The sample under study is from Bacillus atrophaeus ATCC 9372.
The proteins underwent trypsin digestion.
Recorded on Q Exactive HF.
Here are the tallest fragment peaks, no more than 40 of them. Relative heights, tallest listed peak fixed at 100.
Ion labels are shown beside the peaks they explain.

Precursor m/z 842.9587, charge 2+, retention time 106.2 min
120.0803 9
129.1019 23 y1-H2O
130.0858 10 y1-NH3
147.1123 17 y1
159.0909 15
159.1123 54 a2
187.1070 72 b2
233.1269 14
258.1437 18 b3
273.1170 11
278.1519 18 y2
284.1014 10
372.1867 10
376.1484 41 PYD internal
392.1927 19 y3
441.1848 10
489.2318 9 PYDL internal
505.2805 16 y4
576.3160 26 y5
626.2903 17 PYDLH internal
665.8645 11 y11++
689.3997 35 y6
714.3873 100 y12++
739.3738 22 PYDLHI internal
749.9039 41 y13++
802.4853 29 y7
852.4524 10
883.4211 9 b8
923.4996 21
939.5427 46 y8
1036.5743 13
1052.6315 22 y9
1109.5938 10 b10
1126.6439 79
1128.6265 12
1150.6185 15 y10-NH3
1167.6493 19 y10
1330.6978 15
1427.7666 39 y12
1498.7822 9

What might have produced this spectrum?
SVAPYDLHILALNMK
Reliability: 0.99
Other contenders: nothing close